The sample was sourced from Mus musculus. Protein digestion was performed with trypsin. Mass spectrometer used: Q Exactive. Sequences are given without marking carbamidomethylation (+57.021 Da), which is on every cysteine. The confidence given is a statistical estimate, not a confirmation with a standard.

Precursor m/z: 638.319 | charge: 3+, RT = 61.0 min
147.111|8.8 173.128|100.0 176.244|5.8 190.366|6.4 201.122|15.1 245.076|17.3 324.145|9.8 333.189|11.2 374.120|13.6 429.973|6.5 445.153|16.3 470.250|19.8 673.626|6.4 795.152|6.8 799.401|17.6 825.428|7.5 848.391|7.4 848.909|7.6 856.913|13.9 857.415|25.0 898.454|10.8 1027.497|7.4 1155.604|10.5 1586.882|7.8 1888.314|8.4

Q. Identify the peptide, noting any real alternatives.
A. SLDEEAIKENNSIHWK (prob. 0.99)

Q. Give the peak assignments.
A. 147.111: y(1); 173.128: a(2); 201.122: b(2); 245.076: DE internal; 324.145: HW internal; 333.189: y(2); 374.120: DEE internal; 445.153: DEEA internal; 470.250: y(3); 799.401: y(13)^2; 848.391: y(14)-NH3^2; 856.913: y(14)^2; 857.415: y(14)^2 M+1; 898.454: y(7); 1027.497: y(8); 1155.604: y(9)

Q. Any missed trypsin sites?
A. 1, namely after K8.

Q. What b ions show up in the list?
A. b2.

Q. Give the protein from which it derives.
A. Murinoglobulin-1 (Mug1, P28665), residues 1171 to 1186 (shared; other genes: 1).